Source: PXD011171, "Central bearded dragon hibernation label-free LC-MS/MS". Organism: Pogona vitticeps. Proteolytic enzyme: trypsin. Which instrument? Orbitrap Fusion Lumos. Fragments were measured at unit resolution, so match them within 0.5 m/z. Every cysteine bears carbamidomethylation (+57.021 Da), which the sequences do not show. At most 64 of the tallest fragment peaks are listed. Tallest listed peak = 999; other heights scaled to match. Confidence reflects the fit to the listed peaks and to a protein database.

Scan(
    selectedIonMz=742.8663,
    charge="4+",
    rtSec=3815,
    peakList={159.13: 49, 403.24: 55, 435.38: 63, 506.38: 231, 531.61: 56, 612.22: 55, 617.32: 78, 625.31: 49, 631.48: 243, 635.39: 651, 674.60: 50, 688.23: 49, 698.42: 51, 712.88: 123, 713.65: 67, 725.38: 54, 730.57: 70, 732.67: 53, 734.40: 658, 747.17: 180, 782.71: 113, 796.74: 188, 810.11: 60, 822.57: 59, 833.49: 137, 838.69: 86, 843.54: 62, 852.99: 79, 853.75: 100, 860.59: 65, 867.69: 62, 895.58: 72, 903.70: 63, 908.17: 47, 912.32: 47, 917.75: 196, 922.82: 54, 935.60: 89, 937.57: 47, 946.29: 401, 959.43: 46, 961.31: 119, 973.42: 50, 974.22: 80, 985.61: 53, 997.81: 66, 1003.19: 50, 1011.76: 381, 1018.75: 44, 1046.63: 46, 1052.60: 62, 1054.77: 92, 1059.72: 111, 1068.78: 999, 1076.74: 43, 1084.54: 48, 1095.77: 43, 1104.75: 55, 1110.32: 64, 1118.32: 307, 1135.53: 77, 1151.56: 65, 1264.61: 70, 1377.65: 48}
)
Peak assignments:
mz,ion
435.38,y3
506.38,y4
635.39,y5
734.40,y6
833.49,y7
1135.53,y10
1264.61,y11
1377.65,y12
403.24,b3
688.23,b6
1052.60,b9
1151.56,b10
747.17,b13++
796.74,b14++
852.99,b15++
917.75,b16++
946.29,b17++
1011.76,b18++
1068.78,b19++
1118.32,b20++
617.32,y5-H2O
935.60,b8-H2O
1059.72,b19-H2O++
631.48,b5 or b17+++
159.13,imm W
Assignment: TDWLDGKHVVFGHVIEGMNVVEAMER (0.99)
Formula: C131H202N36O39S2; Monoisotopic mass: 2967.4371 Da; Intensity explained: 69%; Bond coverage: 15 of 25; Protein match: Peptidyl-prolyl cis-trans isomerase (PPIA, A0A6J0UGD9); Protein's organism: Pogona vitticeps; Neutral mass: 2967.436 Da; Order not shown by the fragments: T1-W3, L4-G6, K7-V9, F11-H13, M24-R26